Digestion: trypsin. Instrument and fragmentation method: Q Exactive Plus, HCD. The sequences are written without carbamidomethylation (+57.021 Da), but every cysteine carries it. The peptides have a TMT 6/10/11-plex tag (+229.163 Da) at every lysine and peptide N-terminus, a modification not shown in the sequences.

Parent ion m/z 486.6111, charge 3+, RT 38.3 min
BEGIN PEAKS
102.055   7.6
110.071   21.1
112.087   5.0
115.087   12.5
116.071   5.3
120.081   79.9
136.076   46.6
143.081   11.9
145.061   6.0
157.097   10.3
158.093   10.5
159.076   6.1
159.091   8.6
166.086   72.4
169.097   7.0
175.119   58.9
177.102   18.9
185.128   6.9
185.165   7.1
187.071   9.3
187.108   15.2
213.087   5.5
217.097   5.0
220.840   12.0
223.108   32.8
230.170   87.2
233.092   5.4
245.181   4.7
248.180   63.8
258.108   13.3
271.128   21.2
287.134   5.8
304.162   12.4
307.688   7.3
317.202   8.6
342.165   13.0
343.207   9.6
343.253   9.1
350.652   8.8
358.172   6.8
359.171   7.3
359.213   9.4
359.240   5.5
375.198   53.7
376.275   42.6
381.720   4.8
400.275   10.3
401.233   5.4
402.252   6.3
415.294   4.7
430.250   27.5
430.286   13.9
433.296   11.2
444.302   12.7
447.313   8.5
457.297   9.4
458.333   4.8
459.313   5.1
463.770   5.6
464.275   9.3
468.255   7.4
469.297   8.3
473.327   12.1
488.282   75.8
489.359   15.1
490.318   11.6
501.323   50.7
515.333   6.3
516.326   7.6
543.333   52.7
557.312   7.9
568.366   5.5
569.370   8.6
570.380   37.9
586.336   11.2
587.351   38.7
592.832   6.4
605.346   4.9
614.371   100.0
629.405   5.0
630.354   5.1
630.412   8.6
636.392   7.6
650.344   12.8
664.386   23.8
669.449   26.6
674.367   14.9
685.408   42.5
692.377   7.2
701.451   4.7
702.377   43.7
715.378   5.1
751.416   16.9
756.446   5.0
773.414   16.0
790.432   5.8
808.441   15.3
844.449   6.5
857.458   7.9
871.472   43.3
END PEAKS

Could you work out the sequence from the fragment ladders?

In neutral form, the 3+ precursor at m/z 486.6111 has a mass of 1456.811 Da.

With water plus a proton (19.018) as the starting point, the y ladder from the C-terminus reads:
y1 175.119: +156.101 = R
y2 304.162: +129.043 = E
y3 375.198: +71.036 = A
y4 488.282: +113.084 = L/I
y5 587.351: +99.069 = V
y6 702.377: +115.026 = D
y7 773.414: +71.037 = A
y8 844.449: +71.035 = A
Taking the last y ion from MH+ leaves 613.37 = a gap (residues unknown)

For the b series, read from the N-terminus and start from a proton (1.007):
b1 359.213: +358.206 = E with the terminal +229.16
b2 430.250: +71.037 = A
b3 543.333: +113.083 = L/I
b4 614.371: +71.038 = A
b5 685.408: +71.037 = A
b6 756.446: +71.038 = A
b7 871.472: +115.026 = D

The peptide EALAAADVLAER is the match, with a theoretical mass of 1456.809 Da. The ladders do not distinguish L from I.

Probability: 99%
Peaks accounted for: immonium E 102.06 | immonium R-NH3 112.09 | y1-NH3 158.09 | y1 175.12 | whole tag 230.17 | int(AAD) 258.11 | y2-NH3 287.13 | y2 304.16 | y3-NH3 358.17 | b1 359.21 | y3 375.20 | a2 402.25 | b2 430.25 | y4 488.28 | b3 543.33 | y5 587.35 | b4 614.37 | b5 685.41 | y6 702.38 | b6 756.45 | y7 773.41 | y8 844.45 | b7 871.47